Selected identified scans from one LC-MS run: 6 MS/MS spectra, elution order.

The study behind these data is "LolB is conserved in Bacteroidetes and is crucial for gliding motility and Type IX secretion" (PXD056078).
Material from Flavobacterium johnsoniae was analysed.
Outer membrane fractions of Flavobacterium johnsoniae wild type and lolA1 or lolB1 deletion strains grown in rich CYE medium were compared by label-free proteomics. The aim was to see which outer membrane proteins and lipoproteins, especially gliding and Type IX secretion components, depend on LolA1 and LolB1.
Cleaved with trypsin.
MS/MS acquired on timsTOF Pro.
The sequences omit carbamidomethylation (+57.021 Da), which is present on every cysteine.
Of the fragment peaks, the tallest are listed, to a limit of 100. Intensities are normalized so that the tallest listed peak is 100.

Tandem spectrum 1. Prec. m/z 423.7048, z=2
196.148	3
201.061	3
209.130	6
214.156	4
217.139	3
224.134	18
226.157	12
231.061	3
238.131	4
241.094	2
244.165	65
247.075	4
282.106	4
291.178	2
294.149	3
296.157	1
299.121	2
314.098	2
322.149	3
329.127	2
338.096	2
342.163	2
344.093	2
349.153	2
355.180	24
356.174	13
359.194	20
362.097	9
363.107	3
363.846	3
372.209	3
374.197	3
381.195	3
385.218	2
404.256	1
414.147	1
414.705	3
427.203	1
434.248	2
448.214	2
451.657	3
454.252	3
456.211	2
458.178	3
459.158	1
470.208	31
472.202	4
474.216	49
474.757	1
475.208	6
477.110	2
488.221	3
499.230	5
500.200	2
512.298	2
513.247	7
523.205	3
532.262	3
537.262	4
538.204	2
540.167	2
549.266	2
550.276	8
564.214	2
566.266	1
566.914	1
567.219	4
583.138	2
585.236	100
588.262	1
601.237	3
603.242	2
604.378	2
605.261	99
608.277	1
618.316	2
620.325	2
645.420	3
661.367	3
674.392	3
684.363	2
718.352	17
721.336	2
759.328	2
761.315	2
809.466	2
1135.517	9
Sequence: QLMDDPK (confidence 99%)
Chemical formula: C35H59N9O13S | Monoisotopic mass: 845.3953 Da | Bonds covered: 5 of 6
Fragment annotation: 214.156 = a2, 226.157 = y2-H2O, 231.061 = DD internal, 244.165 = y2, 247.075 = MD internal, 342.163 = y3-NH3, 355.180 = b3-H2O, 359.194 = y3, 414.705 = p-H2O 2+, 456.211 = y4-H2O, 459.158 = MDDP internal, 470.208 = b4-H2O, 474.216 = y4, 488.221 = b4, 585.236 = b5-H2O, 603.242 = b5, 605.261 = y5, 718.352 = y6

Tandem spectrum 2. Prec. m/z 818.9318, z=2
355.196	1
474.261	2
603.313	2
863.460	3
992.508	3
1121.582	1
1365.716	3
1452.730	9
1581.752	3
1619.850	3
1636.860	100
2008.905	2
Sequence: AISTSGKEFLEGIER (confidence 90%)
Chemical formula: C71H117N19O25 | Monoisotopic mass: 1635.8468 Da | Bonds covered: 6 of 14
Fragment annotation: 355.196 = b4-H2O, 474.261 = y4, 603.313 = y5, 863.460 = y7, 992.508 = y8, 1365.716 = y12, 1452.730 = y13, 1636.860 = p

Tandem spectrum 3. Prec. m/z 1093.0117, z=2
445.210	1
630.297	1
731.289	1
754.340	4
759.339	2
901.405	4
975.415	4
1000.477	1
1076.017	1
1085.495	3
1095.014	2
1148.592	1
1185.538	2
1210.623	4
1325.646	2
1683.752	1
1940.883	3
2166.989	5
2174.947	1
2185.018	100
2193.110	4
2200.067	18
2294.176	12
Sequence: IMAEGQETDPIVFTSNSSMK (confidence 90%)
Chemical formula: C92H149N23O34S2 | Monoisotopic mass: 2184.0079 Da | Bonds covered: 9 of 19
Fragment annotation: 445.210 = b4, 630.297 = b6, 754.340 = y7, 759.339 = b7, 901.405 = y8, 975.415 = b9, 1000.477 = y9, 1185.538 = b11, 1210.623 = y11, 1325.646 = y12, 1940.883 = y18, 2185.018 = p

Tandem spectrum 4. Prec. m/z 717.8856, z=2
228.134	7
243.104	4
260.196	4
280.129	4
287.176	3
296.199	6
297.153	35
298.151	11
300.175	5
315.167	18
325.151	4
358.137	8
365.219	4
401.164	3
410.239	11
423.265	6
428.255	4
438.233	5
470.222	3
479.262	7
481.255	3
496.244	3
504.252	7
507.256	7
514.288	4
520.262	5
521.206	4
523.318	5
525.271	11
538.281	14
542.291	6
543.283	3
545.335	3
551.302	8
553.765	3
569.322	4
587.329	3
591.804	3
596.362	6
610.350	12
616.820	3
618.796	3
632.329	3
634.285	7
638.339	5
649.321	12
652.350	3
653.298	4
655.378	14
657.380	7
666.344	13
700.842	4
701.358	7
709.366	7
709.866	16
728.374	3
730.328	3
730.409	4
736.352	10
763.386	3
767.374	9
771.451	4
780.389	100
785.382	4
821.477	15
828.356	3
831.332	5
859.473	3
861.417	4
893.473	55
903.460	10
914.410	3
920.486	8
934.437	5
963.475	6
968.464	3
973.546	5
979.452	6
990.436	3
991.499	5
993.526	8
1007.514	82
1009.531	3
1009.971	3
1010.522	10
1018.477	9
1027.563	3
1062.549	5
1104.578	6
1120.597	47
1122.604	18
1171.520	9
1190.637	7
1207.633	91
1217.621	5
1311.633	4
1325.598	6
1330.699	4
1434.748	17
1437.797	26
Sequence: NLSLNINQDYLK (confidence 99%)
Chemical formula: C63H103N17O21 | Monoisotopic mass: 1433.7514 Da | Bonds covered: 9 of 11
Fragment annotation: 228.134 = b2, 260.196 = y2, 287.176 = a3, 297.153 = b3-H2O, 315.167 = b3, 358.137 = NQD internal, 410.239 = b4-H2O, 423.265 = y3, 428.255 = b4, 438.233 = y7-H2O 2+, 525.271 = b5-NH3, 538.281 = y4, 542.291 = b5, 649.321 = y5-NH3, 652.350 = y11-NH3 2+, 655.378 = b6, 666.344 = y5, 709.366 = p-NH3 2+, 780.389 = y6, 893.473 = y7, 1007.514 = y8, 1120.597 = y9, 1207.633 = y10, 1434.748 = p

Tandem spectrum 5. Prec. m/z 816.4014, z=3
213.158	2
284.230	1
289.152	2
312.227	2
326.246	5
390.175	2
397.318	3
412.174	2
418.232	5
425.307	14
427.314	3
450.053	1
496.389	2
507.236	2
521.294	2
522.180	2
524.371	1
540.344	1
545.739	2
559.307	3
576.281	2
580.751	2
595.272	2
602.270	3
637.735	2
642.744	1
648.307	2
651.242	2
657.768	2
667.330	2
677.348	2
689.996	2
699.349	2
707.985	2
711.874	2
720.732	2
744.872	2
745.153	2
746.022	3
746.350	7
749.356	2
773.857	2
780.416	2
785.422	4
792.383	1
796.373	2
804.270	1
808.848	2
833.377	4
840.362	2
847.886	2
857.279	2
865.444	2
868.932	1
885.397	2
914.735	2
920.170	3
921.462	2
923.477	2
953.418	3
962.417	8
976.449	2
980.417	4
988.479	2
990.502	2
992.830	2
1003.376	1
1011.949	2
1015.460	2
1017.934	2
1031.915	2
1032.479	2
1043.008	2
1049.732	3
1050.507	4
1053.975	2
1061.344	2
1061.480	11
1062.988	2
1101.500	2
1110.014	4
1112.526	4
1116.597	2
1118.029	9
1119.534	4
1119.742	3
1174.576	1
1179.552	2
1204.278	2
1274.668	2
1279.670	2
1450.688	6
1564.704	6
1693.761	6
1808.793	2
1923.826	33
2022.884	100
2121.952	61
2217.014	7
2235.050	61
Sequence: VIIVVDDEDRENEGDFLAAAEK (confidence 99%)
Chemical formula: C105H167N27O40 | Monoisotopic mass: 2446.1864 Da | Bonds covered: 12 of 21
Fragment annotation: 213.158 = b2, 312.227 = IVV internal, 326.246 = b3, 397.318 = a4, 418.232 = y4, 425.307 = b4, 496.389 = a5, 524.371 = b5, 699.349 = b12 2+, 773.857 = y14-H2O 2+, 792.383 = b14 2+, 921.462 = y9, 953.418 = y17-H2O 2+, 962.417 = y17 2+, 1011.949 = y18 2+, 1032.479 = y10-H2O, 1050.507 = y10, 1061.480 = y19 2+, 1118.029 = y20 2+, 1174.576 = y21 2+, 1564.704 = y14, 1693.761 = y15, 1808.793 = y16, 1923.826 = y17, 2022.884 = y18, 2121.952 = y19, 2217.014 = y20-H2O, 2235.050 = y20

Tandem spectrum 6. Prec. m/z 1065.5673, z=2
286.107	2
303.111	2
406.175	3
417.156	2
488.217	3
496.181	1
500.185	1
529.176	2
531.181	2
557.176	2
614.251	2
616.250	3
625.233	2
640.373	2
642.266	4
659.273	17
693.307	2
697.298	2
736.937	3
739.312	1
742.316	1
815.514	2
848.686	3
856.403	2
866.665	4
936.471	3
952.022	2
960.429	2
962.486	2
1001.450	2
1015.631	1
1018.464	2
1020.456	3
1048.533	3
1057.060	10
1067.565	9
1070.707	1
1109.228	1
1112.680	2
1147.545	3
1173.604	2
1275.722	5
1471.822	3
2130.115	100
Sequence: LNGNMEPVYPSLVGGGVLSVK (confidence 90%)
Chemical formula: C95H156N24O29S | Monoisotopic mass: 2129.1191 Da | Bonds covered: 6 of 20
Fragment annotation: 642.266 = b6-NH3, 659.273 = b6, 739.312 = b7-NH3, 815.514 = y9, 952.022 = y19 2+, 1001.450 = b9-NH3, 1015.631 = y11, 1018.464 = b9, 1057.060 = p-NH3 2+, 1112.680 = y12, 1275.722 = y13